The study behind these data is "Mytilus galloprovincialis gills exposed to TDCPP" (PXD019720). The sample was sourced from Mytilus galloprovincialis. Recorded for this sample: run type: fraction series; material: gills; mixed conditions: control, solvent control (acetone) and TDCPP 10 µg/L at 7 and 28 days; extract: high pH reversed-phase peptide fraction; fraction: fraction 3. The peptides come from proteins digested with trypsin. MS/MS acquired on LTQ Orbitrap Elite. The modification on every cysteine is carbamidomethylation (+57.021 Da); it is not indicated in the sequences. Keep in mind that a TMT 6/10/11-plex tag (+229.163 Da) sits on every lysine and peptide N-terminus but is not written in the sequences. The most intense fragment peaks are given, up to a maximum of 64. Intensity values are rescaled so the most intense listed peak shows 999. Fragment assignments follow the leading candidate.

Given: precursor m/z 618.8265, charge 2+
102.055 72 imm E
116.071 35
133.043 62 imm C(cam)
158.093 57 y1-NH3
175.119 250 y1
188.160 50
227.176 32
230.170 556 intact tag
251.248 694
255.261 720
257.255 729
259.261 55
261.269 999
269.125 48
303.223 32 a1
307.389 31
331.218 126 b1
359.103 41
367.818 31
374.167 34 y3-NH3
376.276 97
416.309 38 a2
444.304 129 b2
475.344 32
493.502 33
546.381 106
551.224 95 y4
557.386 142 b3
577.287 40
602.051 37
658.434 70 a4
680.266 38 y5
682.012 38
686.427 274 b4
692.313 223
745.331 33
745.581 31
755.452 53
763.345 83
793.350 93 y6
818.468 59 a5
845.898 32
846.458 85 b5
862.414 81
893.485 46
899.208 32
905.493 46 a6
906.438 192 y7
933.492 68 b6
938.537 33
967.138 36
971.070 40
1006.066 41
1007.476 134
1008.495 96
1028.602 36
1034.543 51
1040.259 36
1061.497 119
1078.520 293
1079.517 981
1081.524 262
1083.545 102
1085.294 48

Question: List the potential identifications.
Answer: TLLECSER
Confidence: 0.99